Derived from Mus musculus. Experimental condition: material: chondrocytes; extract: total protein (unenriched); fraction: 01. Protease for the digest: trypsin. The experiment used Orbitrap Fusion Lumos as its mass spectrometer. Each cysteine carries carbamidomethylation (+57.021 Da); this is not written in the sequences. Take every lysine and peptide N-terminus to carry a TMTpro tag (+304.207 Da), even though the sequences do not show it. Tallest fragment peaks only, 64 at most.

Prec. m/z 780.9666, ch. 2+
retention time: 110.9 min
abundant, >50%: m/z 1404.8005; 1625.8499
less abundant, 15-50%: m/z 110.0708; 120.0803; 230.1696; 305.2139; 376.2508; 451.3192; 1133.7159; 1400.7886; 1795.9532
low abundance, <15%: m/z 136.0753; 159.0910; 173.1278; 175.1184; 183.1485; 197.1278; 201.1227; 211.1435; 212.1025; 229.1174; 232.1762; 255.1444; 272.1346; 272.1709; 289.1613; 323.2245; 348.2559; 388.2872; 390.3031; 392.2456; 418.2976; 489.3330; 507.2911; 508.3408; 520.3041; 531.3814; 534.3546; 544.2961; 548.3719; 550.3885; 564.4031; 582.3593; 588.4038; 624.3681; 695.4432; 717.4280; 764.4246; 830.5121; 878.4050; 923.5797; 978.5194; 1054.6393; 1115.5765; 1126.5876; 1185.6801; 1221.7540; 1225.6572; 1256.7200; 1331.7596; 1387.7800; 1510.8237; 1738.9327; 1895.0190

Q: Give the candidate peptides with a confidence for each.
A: AMPLIFVGGVPR
Probability correct: 99%

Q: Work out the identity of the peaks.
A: F immonium at 120.0803; y1 at 175.1184; y2-NH3 at 255.1444; y2 at 272.1709; whole tag at 305.2139; a1 at 348.2559; b1 at 376.2508; b2 at 507.2911; b4 at 717.4280; b5 at 830.5121; y10 at 1054.6393; y11 at 1185.6801
Likely also present: SQPFVDHVFTFTILDNR (3+, m/z 780.75): y2 at 289.1613; b2 at 520.3041; b4 at 764.4246; b6 at 978.5194; b7 at 1115.5765; y9 at 1126.5876; y10 at 1225.6572